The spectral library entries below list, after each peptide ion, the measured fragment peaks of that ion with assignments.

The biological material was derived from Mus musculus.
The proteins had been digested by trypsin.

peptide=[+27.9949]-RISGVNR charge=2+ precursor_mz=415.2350
[101.0711,123]
[102.0552,89]
[110.0715,284]
[112.0870,142] (immonium R-NH3)
[113.0710,69]
[115.0868,197]
[116.0708,94]
[120.0807,86]
[129.0659,176]
[129.1022,973]
[130.0863,236]
[136.0756,390]
[141.0660,93]
[147.1127,332]
[158.0922,249] (y1-NH3)
[169.0605,221]
[173.1285,71]
[175.1189,999] (y1)
[183.1488,123]
[185.1045,135] (b1)
[186.0869,214]
[201.1226,84]
[213.0863,70]
[225.1706,86]
[226.1177,100]
[235.1432,90]
[240.1343,227] (internal ISG-H2O)
[253.1648,76]
[258.1447,74] (internal ISG)
[277.6551,78]
[284.0870,77]
[286.1863,93]
[287.1347,81]
[301.1140,110]
[303.2132,120]
[322.1909,75]
[344.9753,167]
[378.2240,232]
[380.1931,92]
[381.2262,111]
[387.2403,110]
[392.7255,122]
[397.2195,467]
[398.1991,263]
[398.2507,116]
[399.2318,78]
[406.2341,141] (precursor-H2O(2+))
[406.7241,244] (precursor-NH3(2+))
[425.7274,97]
[442.2404,142] (b4)
[445.2485,133] (y4)
[513.3164,131] (a5)
[529.3812,226]
[532.2832,364] (y5)
[541.3093,173] (b5)
[567.2368,122]
[588.3095,108]
[627.3666,99]
[644.4080,637]
[645.3650,170] (y6)
[655.3530,170] (b6)
[656.3457,72]
[673.3674,91]
[770.3827,76]
Est. probability: 0.85

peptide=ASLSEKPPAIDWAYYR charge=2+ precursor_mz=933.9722
[101.0712,14]
[120.0809,16]
[129.1023,282]
[159.0764,26] (b2)
[173.1280,15] (internal SL-CO)
[175.1188,33] (y1)
[183.1128,13] (internal SL-H2O)
[185.1649,13]
[199.0710,18] (internal SE-H2O)
[201.1233,31] (internal SL)
[213.1599,12]
[217.0818,27] (internal SE)
[240.1341,131] (internal EK-H2O)
[254.1497,99] (b3-H2O)
[258.1448,32] (internal EK)
[270.1083,17]
[270.1451,20] (internal SLS-H2O)
[272.1604,28] (b3)
[288.1185,16]
[288.1551,12] (internal SLS)
[312.1548,25] (internal LSE-H2O)
[327.1672,30] (internal SEK-H2O)
[330.1648,13] (internal LSE)
[338.1720,19]
[339.1298,46]
[341.1816,60] (b4-H2O)
[341.2197,21]
[345.1775,35] (internal SEK)
[357.1395,35]
[359.1929,46] (b4)
[379.2345,15] (internal PPAI)
[399.1880,17]
[424.2193,12]
[425.2020,14]
[442.2275,23] (internal SEKP)
[443.2170,14]
[452.2121,49]
[460.2388,20] (a5)
[470.2245,71] (b5-H2O)
[488.2353,34] (b5)
[494.2598,29] (internal PPAID)
[572.2847,15] (y4)
[577.7884,20] (y9(2+))
[616.3324,23] (b6)
[626.3108,195] (y10(2+))
[687.3418,22]
[690.3575,46] (y11(2+))
[713.3828,36] (b7)
[758.3610,200] (y5)
[798.3974,13] (y13(2+))
[873.3852,32] (y6)
[915.4531,12]
[924.9687,17] (precursor-H2O(2+))
[986.4650,18] (y7)
[1057.5138,26] (y8)
[1109.5842,13] (b11)
[1154.5627,155] (y9)
[1233.6041,28] (y10-H2O)
[1234.5885,42] (y10-NH3)
[1251.6146,999] (y10)
[1379.7086,59] (y11)
[1412.6406,26]
[1508.7542,20] (y12)
[1595.7904,23] (y13)
Est. probability: 0.99

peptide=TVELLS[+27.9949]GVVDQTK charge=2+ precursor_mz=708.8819
[101.0713,67] (immonium Q)
[102.0554,23] (immonium E)
[110.0716,36]
[120.0810,53]
[128.1070,30]
[129.1023,147] (y1-H2O)
[130.0863,41] (y1-NH3)
[136.0755,101]
[147.1128,61] (y1)
[173.1284,999] (a2)
[175.1195,40]
[183.1126,31] (b2-H2O)
[193.0971,22]
[197.1284,60]
[199.1802,45] (internal LL-CO)
[201.1232,621] (b2)
[212.1029,22]
[215.1391,156] (internal EL-CO)
[225.1231,27] (internal EL-H2O)
[227.1754,23] (internal LL)
[229.1181,59] (internal VE)
[243.1338,111] (internal EL)
[244.0932,28] (internal DQ)
[244.1656,56]
[248.1600,61] (y2)
[272.1239,32] (internal S[+27.9949]GV)
[312.1552,37] (b3-H2O)
[330.1656,497] (b3)
[338.2076,26]
[342.2034,33] (internal VEL)
[343.1621,27] (internal VDQ)
[358.2076,49] (y3-H2O)
[359.1924,85] (y3-NH3)
[376.2185,95] (y3)
[407.2303,27]
[415.2550,49] (a4)
[425.2384,41] (b4-H2O)
[439.2572,27]
[443.2495,122] (b4)
[464.2514,23]
[468.2149,28]
[473.2363,25] (y4-H2O)
[474.2213,26] (y4-NH3)
[491.2456,218] (y4)
[590.3143,235] (y5)
[603.8352,29]
[670.3117,23]
[678.3374,32]
[678.8332,53]
[689.3843,43] (y6)
[699.8579,32]
[720.3350,24]
[746.4003,161] (y7)
[815.4203,46]
[833.4135,47]
[843.4203,226] (y8-H2O)
[861.4296,343] (y8)
[928.5132,73]
[974.5137,371] (y9)
[997.4997,26]
[1087.6002,169] (y10)
[1170.6392,27]
[1198.6331,47] (y11-H2O)
[1216.6409,261] (y11)
Est. probability: 0.90

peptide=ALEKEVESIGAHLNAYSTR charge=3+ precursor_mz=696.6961
[110.0715,182] (immonium H)
[120.0810,87]
[129.1023,210]
[130.0861,38]
[136.0752,40] (immonium Y)
[147.1130,63]
[157.1335,147] (a2)
[175.1192,93] (y1)
[185.1287,114] (b2)
[233.1648,81]
[240.1338,108]
[258.1442,67]
[261.1595,42]
[288.2028,481]
[442.2770,51]
[459.2921,42]
[468.2098,41]
[481.2468,52] (y8(2+))
[517.2548,40]
[517.7555,182]
[526.2656,61] (y4)
[535.2551,78]
[558.9257,40]
[565.7758,75]
[566.2780,415]
[566.7797,999]
[581.7865,73]
[592.3040,40] (y16(3+))
[597.3125,40]
[629.6525,37]
[632.8286,36] (b12(2+))
[642.8682,47]
[643.3702,602]
[645.3360,49] (y12(2+))
[645.8188,141]
[663.3436,45]
[664.3502,75]
[669.3380,50]
[688.3538,37]
[691.6937,84]
[702.3598,118]
[709.8554,38] (y13(2+))
[711.3420,144] (y6)
[758.9021,44]
[759.3912,78] (y14(2+))
[768.4028,60]
[816.4135,304]
[823.9145,80] (y15(2+))
[824.4204,163] (y7)
[843.3326,70]
[844.3435,173]
[845.3573,201]
[872.9530,59]
[887.9616,61] (y16(2+))
[897.4488,90]
[908.4756,53]
[937.4383,54]
[952.4816,41] (y17(2+))
[961.4828,52] (y8)
[1034.4948,115]
[1035.4985,147]
[1089.5463,76] (y10)
[1131.5522,57]
[1132.5547,98]
Est. probability: 0.99

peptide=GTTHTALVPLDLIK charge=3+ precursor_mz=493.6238
[101.0713,61]
[110.0715,183] (immonium H)
[120.0809,143]
[129.1022,233] (y1-H2O)
[130.0860,162] (y1-NH3)
[136.0756,624]
[141.1022,75]
[143.0811,47]
[147.1128,253] (y1)
[159.0911,135]
[175.1188,162]
[181.0972,58]
[183.1495,185]
[207.1125,88]
[211.1446,114]
[215.1394,107]
[229.1181,78]
[239.1140,58]
[243.1315,134]
[260.1963,84] (y2)
[262.1514,83]
[288.2031,46]
[292.1290,63]
[303.1544,51]
[312.1593,79]
[314.1714,101]
[316.1127,59]
[318.6759,49]
[326.1707,617] (internal PLD)
[327.6824,138]
[342.2024,101] (internal LDL)
[349.7255,560] (y6(2+))
[373.2789,104] (y3)
[375.2347,269]
[377.2139,75]
[385.2088,52]
[387.1503,122]
[411.2602,234]
[439.2544,546] (internal PLDL)
[485.2798,52]
[486.2678,98]
[488.3078,200] (y4)
[498.2290,76] (b5)
[500.2337,56]
[503.2918,358]
[524.3441,62]
[541.2711,49] (a6)
[551.2568,180] (b6-H2O)
[552.3386,137] (internal PLDLI)
[563.3015,60]
[569.2653,360] (b6)
[588.3430,99]
[601.3912,203] (y5)
[629.2775,189]
[636.3451,62]
[646.3243,58]
[654.3595,137] (a7)
[664.3405,276] (b7-H2O)
[666.3550,450]
[682.3516,598] (b7)
[698.4443,999] (y6)
[737.3934,280]
[763.4108,44] (b8-H2O)
[781.4243,87] (b8)
Est. probability: 0.99